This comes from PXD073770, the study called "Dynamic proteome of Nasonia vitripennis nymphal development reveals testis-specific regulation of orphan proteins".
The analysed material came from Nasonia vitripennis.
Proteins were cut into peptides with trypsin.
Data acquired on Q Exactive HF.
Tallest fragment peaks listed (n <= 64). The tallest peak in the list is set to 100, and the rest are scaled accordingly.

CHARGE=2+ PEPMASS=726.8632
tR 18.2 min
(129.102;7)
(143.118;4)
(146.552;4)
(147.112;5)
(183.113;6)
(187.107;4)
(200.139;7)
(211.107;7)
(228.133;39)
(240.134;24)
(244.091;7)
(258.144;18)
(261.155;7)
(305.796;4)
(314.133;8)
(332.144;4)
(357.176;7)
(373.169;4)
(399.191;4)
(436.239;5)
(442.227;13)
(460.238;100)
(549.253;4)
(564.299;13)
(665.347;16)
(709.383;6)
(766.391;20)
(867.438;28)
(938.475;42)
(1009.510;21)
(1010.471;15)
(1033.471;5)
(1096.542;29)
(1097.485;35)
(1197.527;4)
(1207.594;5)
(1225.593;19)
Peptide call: LNESAATTTGATTSK
Match probability: 0.99
Calculated mass: 1451.7104 Da
Mass error: +1.0 ppm
Bonds covered: 10 of 14
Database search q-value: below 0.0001
Organism: Nasonia vitripennis
Precursor neutral mass: 1451.712 Da
Peak assignments: 147.112 y1, 436.239 y4, 564.299 y6, 665.347 y7, 766.391 y8, 867.438 y9, 938.475 y10, 1009.510 y11, 1096.542 y12, 1225.593 y13, 228.133 b2, 357.176 b3, 129.102 y1-H2O, 211.107 b2-NH3, 200.139 a2, 244.091 int NE